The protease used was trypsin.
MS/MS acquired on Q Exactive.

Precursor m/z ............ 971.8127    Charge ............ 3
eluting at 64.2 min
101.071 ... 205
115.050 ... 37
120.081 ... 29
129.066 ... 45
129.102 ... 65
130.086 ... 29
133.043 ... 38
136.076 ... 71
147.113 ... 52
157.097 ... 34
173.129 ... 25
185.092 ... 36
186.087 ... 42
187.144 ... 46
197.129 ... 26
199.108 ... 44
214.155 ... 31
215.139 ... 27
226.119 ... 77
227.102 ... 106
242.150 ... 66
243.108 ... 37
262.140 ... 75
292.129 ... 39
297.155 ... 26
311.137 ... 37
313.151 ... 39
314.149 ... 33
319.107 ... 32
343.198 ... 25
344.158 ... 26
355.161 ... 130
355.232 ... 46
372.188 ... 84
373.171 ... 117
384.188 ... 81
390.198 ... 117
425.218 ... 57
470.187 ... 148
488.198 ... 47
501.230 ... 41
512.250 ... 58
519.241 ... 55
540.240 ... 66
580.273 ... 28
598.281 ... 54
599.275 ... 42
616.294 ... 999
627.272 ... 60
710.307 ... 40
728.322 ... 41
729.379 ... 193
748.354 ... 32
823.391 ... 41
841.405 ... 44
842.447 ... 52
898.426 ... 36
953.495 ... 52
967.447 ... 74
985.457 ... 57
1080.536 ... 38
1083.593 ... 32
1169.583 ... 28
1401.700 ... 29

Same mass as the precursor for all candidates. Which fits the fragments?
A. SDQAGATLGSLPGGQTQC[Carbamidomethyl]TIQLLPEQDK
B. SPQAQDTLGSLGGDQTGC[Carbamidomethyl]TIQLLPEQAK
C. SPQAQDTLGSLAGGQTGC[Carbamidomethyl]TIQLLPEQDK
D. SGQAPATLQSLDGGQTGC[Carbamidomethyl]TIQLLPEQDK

C (SPQAQDTLGSLAGGQTGC[Carbamidomethyl]TIQLLPEQDK). A count of matched b and y ions gives 8 for A, 11 for B, 18 for C and 12 for D.

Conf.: 99%
Ion assignments:
101.071,immonium Q
115.050,int. GG
129.066,int. AG
129.102,y(1)-H2O
130.086,y(1)-NH3
133.043,immonium C(cam)
147.113,y(1)
157.097,a(2)
185.092,b(2)
186.087,int. GQ
187.144,int. TL-CO
197.129,int. TL-H2O
199.108,int. PE-CO
214.155,int. IQ-CO
215.139,int. TL
226.119,int. PQ
227.102,int. PE
242.150,int. IQ
243.108,int. GGQ
262.140,y(2)
297.155,int. PQA
313.151,b(3)
314.149,int. AGGQ
319.107,int. TGC[Carbamidomethyl]
343.198,int. TIQ
344.158,int. GGQT
355.161,int. PEQ
355.232,int. IQL
372.188,y(3)-H2O
373.171,y(3)-NH3
384.188,b(4)
390.198,y(3)
470.187,int. PEQD
501.230,y(4)-H2O
512.250,b(5)
519.241,y(4)
540.240,int. PQAQD
598.281,y(5)-H2O
599.275,a(6)
616.294,y(5)
627.272,b(6)
710.307,b(7)-H2O
728.322,b(7)
729.379,y(6)
823.391,b(8)-H2O
841.405,b(8)
898.426,b(9)
953.495,y(8)-NH3
967.447,b(10)-H2O
985.457,b(10)
1080.536,b(11)-H2O
1083.593,y(9)
1169.583,b(12)
1401.700,y(12)